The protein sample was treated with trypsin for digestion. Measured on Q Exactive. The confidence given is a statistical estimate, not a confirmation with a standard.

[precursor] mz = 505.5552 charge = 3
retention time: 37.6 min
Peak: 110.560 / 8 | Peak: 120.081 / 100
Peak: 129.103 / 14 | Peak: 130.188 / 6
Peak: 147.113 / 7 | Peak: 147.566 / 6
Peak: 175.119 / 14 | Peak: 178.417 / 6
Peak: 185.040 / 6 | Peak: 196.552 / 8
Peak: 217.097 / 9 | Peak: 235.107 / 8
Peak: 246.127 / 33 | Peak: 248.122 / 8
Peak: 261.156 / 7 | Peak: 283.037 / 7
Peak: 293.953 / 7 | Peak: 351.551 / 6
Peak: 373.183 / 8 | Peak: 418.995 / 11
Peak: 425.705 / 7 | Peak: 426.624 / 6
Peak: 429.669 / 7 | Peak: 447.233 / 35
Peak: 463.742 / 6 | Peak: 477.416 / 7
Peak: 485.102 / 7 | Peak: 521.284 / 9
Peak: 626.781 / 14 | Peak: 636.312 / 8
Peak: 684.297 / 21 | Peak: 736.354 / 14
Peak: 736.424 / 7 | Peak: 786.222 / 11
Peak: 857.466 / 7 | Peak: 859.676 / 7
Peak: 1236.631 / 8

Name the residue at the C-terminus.
Arginine, R.

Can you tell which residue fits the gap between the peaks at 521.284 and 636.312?
Gap of 115.028 observed, consistent with residue mass 115.027 for aspartate (D).

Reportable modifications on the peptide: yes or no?
No modification to report.

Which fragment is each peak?
y1 at 175.12, y4 at 521.28, y5 at 636.31, y7++ at 447.23, y10++ at 626.78, y11++ at 684.30, a2 at 235.11, DTR internal at 373.18, Imm-F at 120.08

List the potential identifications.
FDEDDTRDAQFR
Posterior probability: 99%

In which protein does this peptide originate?
Serpin B6 (LOC115569725, A0A671Z2S5), residues 215 to 226.

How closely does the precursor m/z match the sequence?
The m/z should be 505.5551 in theory, so the error is +0.3 ppm.

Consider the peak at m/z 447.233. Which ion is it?
m/z 447.233 is identified as y7++, representing the last 7 residues (TRDAQFR), charge 2+.